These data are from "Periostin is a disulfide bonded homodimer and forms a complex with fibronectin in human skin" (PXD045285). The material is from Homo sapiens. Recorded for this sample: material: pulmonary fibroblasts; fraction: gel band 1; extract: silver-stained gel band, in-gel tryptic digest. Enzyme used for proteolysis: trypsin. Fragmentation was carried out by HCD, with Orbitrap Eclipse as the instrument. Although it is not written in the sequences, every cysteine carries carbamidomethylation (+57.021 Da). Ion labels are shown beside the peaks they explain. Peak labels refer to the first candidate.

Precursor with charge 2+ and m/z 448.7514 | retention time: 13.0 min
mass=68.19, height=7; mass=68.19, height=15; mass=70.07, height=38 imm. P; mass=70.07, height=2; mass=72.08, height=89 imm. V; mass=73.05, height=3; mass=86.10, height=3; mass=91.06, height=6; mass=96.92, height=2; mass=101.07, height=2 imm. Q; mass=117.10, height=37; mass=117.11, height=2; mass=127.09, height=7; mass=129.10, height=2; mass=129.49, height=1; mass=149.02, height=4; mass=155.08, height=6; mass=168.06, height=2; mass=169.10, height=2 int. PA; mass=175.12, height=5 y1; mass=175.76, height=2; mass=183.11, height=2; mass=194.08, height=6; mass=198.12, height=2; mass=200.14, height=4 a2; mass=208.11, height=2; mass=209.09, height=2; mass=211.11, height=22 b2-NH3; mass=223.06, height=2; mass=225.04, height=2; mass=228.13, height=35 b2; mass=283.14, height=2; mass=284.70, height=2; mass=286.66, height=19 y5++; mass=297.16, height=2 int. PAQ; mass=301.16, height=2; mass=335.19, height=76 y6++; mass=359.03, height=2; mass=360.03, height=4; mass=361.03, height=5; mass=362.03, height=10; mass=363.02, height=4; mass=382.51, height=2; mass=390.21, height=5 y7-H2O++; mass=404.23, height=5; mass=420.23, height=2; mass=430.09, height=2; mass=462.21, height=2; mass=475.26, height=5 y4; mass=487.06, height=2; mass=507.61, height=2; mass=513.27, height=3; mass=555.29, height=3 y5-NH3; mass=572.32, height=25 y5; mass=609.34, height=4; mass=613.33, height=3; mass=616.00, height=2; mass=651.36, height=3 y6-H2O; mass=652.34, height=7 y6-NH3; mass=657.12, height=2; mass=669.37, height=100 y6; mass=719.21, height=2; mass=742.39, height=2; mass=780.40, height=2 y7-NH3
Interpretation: VQPPAQTR (confidence 0.99)
Calculated mass: 895.4876 Da; Explained intensity: 71%; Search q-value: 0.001; Protein: Latent-transforming growth factor beta-binding protein 2 (LTBP2, Q14767); Protein positions: 115-122; Species: Homo sapiens; Stretches of unproven order: V1-Q2, A5-T7